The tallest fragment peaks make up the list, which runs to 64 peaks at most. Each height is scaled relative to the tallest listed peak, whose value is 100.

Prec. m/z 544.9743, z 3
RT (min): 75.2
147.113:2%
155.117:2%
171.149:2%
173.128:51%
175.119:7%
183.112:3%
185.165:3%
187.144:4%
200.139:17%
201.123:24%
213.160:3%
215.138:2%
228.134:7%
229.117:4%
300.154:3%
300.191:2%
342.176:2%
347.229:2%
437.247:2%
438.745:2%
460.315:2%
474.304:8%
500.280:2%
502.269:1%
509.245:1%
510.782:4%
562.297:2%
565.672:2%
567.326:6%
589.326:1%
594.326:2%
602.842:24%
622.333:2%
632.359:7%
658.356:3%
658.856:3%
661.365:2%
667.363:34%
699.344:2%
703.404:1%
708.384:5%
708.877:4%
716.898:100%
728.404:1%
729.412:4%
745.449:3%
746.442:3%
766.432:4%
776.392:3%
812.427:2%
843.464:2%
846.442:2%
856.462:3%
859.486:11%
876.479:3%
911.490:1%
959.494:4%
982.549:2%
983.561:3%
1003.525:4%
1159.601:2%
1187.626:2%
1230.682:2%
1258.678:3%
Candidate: TVVEALFQRDSLVR (firm)
Mods: none
Molecular formula: C72H121N21O22
Precursor mass error: +1.0 ppm
Intensity explained: 72%
Bonds covered: 10 of 13
Protein: Nuclear pore complex protein Nup107 (NUP107, P57740)
Organism: Homo sapiens
Fragment assignments:
147.113:2% <?>
155.117:2% <?>
171.149:2% <?>
173.128:51% <a2>
175.119:7% <y1>
183.112:3% <b2-H2O>
185.165:3% <int LV-CO>
187.144:4% <?>
200.139:17% <?>
201.123:24% <b2>
213.160:3% <int LV>
215.138:2% <?>
228.134:7% <?>
229.117:4% <int VE>
300.154:3% <int VEA>
300.191:2% <b3>
342.176:2% <?>
347.229:2% <?>
437.247:2% <y7++>
438.745:2% <?>
460.315:2% <?>
474.304:8% <y4>
500.280:2% <?>
502.269:1% <y8-NH3++>
509.245:1% <?>
510.782:4% <y8++>
562.297:2% <?>
565.672:2% <?>
567.326:6% <y9++>
589.326:1% <y5>
594.326:2% <y10-NH3++>
602.842:24% <y10++>
622.333:2% <?>
632.359:7% <?>
658.356:3% <y11-H2O++>
658.856:3% <y11-NH3++>
661.365:2% <?>
667.363:34% <y11++>
699.344:2% <?>
703.404:1% <?>
708.384:5% <y12-NH3++>
708.877:4% <?>
716.898:100% <y12++>
728.404:1% <y6-NH3>
729.412:4% <?>
745.449:3% <?>
746.442:3% <?>
766.432:4% <y13++>
776.392:3% <?>
812.427:2% <?>
843.464:2% <?>
846.442:2% <?>
856.462:3% <y7-NH3>
859.486:11% <?>
876.479:3% <?>
911.490:1% <?>
959.494:4% <?>
982.549:2% <?>
983.561:3% <?>
1003.525:4% <y8-NH3>
1159.601:2% <b10>
1187.626:2% <?>
1230.682:2% <?>
1258.678:3% <?>
Another precursor seems to contribute: NINIGDISIK (2+), giving y1 147.11, b2 228.13, b3 342.18, y3 347.23, y4 460.32, y6 632.36, y7 745.45, y8 859.49

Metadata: The sample derives from Homo sapiens. Proteolysis: trypsin. Fragmentation technique: HCD.